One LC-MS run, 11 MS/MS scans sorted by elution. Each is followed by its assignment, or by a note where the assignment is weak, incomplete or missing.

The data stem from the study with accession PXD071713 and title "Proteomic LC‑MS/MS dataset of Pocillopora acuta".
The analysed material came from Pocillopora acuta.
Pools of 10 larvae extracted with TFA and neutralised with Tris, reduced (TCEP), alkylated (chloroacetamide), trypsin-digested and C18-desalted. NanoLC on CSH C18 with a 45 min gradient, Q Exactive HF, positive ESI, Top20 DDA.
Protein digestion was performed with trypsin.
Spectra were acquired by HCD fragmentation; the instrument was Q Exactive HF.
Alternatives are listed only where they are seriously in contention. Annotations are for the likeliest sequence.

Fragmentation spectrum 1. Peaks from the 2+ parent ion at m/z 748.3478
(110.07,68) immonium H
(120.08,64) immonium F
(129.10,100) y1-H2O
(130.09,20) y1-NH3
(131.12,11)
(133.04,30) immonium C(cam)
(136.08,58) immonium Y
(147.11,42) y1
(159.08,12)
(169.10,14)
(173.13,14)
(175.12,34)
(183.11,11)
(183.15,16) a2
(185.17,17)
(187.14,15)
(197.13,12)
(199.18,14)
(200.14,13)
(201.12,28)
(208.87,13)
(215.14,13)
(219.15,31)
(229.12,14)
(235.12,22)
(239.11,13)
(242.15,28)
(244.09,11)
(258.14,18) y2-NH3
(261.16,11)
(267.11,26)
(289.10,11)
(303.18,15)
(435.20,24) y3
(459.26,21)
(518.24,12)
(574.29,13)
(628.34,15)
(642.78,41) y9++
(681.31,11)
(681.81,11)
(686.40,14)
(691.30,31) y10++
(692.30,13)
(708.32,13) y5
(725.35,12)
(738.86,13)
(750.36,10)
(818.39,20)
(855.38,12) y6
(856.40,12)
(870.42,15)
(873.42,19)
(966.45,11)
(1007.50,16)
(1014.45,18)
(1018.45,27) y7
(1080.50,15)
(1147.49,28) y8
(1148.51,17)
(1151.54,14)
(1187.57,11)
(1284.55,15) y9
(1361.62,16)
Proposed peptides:
- LPHEYFC[Carbamidomethyl]IC[Carbamidomethyl]QK picked at isotope +1 (confident, 99%)
PTMs: carbamidomethylation on C7 and carbamidomethylation on C9
Molecular formula: C67H99N17O18S2
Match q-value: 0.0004
Observed mass: 1494.681 Da (M+1 peak)
Residues the ladder does not order: C7-I8, C9-Q10

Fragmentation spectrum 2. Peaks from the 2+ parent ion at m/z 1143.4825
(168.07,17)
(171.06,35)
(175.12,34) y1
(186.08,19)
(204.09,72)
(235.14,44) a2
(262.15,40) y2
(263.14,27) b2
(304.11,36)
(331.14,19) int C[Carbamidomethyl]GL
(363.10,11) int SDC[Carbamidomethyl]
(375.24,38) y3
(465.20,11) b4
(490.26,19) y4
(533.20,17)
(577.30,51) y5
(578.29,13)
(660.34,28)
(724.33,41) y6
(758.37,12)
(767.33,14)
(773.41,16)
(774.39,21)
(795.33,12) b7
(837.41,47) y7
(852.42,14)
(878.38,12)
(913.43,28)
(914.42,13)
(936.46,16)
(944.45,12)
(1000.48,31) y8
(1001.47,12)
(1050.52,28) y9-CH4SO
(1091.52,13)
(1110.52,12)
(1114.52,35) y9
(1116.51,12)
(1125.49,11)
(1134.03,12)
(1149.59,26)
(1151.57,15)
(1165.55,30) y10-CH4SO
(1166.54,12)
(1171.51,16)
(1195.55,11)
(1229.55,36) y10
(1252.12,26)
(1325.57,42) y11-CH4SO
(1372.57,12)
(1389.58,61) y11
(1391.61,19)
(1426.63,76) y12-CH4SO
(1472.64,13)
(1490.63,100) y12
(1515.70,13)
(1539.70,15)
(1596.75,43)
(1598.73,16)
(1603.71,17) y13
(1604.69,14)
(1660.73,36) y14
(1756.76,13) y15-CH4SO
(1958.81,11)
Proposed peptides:
- VYSDC[Carbamidomethyl]GLTC[Carbamidomethyl]DNYLM[Oxidation]SDISR picked at isotope +1 (confident, 99%)
PTMs: carbamidomethylation on C5, carbamidomethylation on C9 and oxidation on M14
Molecular formula: C93H145N25O36S3
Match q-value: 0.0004
Observed mass: 2284.950 Da (M+1 peak)
Residues the ladder does not order: V1-Y2, S3-D4

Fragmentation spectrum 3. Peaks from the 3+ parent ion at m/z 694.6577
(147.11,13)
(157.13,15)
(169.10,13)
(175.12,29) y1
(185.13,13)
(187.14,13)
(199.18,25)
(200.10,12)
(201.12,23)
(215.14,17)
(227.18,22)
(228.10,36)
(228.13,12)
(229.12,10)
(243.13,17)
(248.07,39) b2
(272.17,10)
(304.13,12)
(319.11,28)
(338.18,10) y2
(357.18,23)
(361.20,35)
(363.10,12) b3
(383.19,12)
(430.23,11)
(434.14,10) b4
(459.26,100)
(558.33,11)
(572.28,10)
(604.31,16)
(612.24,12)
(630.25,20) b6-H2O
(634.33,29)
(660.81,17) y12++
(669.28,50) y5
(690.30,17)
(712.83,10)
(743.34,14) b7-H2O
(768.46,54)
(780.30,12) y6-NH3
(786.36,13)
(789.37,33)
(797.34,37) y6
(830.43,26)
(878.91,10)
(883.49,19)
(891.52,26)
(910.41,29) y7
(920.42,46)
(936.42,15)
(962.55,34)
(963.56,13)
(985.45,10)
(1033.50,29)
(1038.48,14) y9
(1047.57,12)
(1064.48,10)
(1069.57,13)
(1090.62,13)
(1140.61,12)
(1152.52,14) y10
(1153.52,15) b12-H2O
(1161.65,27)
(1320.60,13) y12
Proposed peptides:
- SC[Carbamidomethyl]DALTIPANGALQGNC[Carbamidomethyl]YR picked at isotope +1 (confident, 99%)
PTMs: carbamidomethylation on C2 and carbamidomethylation on C17
Molecular formula: C85H137N27O30S2
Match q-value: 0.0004
Observed mass: 2080.951 Da (M+1 peak)
Residues the ladder does not order: S1-C2, L5-I7, P8-A9, G11-A12, G15-C17

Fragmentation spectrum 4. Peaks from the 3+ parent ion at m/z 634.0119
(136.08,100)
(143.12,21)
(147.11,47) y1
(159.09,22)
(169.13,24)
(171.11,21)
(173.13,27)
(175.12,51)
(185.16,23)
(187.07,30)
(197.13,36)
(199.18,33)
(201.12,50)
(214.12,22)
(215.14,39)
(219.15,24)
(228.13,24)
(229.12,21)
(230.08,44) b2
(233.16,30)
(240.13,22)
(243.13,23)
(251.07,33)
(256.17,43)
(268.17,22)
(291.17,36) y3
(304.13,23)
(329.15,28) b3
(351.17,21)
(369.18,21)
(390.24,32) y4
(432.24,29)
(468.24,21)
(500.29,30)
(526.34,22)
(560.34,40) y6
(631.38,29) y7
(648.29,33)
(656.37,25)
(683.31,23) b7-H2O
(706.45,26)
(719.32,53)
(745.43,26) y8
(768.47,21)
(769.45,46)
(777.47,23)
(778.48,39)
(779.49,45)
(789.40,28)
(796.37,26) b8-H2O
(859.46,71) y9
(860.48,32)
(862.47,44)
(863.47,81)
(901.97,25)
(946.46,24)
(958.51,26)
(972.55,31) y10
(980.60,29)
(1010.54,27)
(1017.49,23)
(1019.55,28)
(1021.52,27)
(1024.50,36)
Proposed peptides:
- NDVGDVTILINNAGIVSGK picked at isotope +1 (confident, 99%)
PTMs: none
Molecular formula: C81H139N23O29
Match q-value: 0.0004
Observed mass: 1899.014 Da (M+1 peak)
Residues the ladder does not order: N1-D2, G4-L9, G14-I15, S17-G18

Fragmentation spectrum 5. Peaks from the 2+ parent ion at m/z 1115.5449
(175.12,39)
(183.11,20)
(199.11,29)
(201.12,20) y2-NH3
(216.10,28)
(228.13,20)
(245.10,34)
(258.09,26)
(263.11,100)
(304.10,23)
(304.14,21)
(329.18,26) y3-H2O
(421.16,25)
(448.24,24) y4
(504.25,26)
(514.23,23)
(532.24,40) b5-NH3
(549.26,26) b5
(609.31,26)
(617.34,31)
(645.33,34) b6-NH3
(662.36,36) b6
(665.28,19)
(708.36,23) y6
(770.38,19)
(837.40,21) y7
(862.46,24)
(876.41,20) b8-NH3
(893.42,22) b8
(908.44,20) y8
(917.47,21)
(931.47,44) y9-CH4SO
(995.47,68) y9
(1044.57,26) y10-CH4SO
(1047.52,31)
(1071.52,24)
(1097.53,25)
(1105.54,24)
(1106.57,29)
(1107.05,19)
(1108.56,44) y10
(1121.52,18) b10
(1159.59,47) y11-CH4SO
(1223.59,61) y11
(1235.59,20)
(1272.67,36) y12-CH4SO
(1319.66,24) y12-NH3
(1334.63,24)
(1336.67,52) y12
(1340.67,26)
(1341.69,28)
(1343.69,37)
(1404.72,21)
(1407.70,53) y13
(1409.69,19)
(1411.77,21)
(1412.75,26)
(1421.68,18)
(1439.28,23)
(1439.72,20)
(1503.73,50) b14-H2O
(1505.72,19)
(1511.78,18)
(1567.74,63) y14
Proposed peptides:
- LGYTNLC[Carbamidomethyl]ALDISAEM[Oxidation]LTEAK picked at isotope +1 (confident, 99%)
PTMs: carbamidomethylation on C7 and oxidation on M15
Molecular formula: C95H157N23O34S2
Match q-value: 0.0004
Observed mass: 2229.075 Da (M+1 peak)
Residues the ladder does not order: L1-N5, M15-L16, T17-K20

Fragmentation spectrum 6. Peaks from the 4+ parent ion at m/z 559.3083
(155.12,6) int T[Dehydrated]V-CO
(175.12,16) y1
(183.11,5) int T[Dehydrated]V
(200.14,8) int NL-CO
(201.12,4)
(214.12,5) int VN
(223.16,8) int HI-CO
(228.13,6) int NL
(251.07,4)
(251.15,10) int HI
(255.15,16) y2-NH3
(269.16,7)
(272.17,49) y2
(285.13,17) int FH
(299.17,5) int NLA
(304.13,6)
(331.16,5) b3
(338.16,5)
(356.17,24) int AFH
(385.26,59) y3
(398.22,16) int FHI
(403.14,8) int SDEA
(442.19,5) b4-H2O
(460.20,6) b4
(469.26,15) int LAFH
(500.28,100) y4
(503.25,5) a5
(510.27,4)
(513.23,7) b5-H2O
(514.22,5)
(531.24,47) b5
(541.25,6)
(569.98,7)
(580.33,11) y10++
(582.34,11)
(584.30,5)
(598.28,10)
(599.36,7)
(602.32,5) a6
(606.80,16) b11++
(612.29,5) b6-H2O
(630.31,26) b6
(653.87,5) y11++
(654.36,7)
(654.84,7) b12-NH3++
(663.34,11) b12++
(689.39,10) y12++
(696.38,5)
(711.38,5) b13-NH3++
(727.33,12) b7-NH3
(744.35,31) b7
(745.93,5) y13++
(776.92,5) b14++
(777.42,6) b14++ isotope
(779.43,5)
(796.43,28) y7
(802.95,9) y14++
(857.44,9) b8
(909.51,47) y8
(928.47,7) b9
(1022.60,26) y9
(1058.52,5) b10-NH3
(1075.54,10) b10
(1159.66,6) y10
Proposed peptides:
- KSDEAVNLAFHILNT[Dehydrated]VDIPR (fairly confident, 90%)
PTMs: dehydration on T15
Molecular formula: C100H160N28O30
Observed mass: 2233.204 Da
Residues the ladder does not order: K1-D3, T15-V16

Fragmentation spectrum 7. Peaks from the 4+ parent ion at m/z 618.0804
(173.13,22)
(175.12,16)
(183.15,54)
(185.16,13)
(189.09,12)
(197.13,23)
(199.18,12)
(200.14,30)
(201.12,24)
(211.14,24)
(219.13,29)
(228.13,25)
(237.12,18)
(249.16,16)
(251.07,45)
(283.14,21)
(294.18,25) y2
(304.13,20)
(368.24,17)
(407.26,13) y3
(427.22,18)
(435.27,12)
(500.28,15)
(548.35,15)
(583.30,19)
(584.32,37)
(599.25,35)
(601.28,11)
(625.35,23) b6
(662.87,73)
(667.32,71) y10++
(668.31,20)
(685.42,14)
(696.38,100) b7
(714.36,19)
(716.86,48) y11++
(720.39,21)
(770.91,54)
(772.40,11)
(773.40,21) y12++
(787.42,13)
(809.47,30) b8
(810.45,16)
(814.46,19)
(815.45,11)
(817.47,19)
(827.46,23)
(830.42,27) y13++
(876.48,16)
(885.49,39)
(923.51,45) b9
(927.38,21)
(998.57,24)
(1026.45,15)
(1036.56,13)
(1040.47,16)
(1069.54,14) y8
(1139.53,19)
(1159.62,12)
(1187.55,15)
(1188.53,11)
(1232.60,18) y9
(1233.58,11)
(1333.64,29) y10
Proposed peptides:
- FGHLGLAINLVTYEDRFDLFK picked at isotope +1 (confident, 99%)
PTMs: none
Molecular formula: C117H174N28O31
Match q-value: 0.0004
Observed mass: 2468.292 Da (M+1 peak)
Residues the ladder does not order: F1-L6, E14-D18, F20-K21

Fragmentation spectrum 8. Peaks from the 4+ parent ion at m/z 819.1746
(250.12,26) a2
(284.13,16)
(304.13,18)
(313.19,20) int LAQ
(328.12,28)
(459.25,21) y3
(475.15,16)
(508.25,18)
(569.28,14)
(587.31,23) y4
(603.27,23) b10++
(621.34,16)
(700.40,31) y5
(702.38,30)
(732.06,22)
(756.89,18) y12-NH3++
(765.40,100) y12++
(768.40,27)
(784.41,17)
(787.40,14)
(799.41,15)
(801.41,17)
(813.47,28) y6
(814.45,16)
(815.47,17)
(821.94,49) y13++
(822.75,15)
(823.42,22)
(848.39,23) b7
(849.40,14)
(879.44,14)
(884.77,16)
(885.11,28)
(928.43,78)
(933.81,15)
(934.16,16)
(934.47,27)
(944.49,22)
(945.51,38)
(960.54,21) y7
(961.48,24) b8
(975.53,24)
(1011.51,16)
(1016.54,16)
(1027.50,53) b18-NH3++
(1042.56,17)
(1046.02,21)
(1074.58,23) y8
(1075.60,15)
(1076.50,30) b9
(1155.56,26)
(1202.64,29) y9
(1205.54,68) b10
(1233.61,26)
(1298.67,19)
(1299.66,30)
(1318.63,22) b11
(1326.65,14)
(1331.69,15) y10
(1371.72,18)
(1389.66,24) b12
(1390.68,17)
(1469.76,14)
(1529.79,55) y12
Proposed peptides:
- NYDGRLEIDELAQILPTEQNFLLQFHR picked at isotope +1 (confident, 98%)
PTMs: none
Molecular formula: C147H226N40O45
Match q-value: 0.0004
Observed mass: 3272.669 Da (M+1 peak)
Residues the ladder does not order: N1-E7, Q13-I14, P16-T17, F25-R27

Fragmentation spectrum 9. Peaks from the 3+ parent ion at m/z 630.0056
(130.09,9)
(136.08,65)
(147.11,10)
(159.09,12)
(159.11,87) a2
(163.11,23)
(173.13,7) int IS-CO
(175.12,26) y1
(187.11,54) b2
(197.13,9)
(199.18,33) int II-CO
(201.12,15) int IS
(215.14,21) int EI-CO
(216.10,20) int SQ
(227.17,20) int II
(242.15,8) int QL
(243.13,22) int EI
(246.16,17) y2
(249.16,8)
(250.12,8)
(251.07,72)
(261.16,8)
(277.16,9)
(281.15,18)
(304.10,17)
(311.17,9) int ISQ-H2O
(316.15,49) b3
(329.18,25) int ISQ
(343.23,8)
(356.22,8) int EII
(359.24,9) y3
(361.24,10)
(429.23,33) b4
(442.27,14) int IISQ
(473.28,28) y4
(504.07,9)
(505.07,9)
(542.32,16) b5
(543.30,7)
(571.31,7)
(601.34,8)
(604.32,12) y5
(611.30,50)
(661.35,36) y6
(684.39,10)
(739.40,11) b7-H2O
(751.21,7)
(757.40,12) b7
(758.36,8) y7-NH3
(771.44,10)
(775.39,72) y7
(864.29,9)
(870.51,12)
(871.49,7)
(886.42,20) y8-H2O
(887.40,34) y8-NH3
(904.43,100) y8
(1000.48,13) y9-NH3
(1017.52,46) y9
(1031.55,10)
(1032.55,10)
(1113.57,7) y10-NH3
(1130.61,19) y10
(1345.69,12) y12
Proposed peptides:
- SVEIISQLIENGMNIAR picked at isotope +1 (confident, 99%)
PTMs: none
Molecular formula: C80H139N23O27S
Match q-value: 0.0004
Observed mass: 1886.995 Da (M+1 peak)
Residues the ladder does not order: S1-V2, S6-Q7

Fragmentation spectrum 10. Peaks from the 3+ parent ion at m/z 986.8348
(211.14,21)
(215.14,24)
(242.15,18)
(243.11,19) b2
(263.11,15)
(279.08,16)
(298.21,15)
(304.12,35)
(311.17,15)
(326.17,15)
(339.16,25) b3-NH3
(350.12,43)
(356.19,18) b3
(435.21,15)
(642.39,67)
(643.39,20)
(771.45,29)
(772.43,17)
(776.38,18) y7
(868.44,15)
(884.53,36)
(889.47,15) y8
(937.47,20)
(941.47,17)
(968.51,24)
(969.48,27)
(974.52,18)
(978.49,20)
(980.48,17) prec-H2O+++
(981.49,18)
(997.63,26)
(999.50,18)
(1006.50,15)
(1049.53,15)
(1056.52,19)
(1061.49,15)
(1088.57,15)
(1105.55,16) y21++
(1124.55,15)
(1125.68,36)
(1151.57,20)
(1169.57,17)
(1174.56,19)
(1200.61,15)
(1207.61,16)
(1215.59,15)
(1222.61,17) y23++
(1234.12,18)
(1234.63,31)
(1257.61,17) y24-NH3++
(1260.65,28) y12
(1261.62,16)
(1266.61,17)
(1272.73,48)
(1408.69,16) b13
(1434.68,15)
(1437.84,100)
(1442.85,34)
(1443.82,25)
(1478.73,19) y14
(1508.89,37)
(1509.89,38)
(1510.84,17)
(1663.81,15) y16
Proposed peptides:
- QNLASSFVNSFVNAAFGADKLLTEDGNK picked at isotope +1 (leaning, 80%)
- another sequence or form (doubtful, 20%)
Observed mass: 2957.483 Da (M+1 peak)

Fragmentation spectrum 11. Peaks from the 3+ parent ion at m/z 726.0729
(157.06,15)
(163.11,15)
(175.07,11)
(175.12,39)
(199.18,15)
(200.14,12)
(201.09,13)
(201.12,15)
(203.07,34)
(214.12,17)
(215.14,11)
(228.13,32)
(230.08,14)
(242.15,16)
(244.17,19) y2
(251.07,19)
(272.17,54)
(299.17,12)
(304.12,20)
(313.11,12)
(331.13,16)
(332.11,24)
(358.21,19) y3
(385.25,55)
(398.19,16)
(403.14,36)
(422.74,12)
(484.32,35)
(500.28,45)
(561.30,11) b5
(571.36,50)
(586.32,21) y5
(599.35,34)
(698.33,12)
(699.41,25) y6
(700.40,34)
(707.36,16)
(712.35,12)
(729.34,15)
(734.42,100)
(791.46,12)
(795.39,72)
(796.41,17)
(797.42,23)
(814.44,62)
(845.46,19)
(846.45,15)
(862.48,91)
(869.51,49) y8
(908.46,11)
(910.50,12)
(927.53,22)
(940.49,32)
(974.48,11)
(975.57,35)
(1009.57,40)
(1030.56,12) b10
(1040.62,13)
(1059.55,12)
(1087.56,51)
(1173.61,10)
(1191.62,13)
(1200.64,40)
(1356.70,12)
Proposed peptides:
- YGINLIVADAYLGLLEVNPK picked at isotope +1 (fairly confident, 90%)
PTMs: none
Molecular formula: C102H163N23O29
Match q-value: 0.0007
Observed mass: 2175.197 Da (M+1 peak)
Residues the ladder does not order: Y1-L5, I6-A10, Y11-L12, G13-L14, E16-V17, P19-K20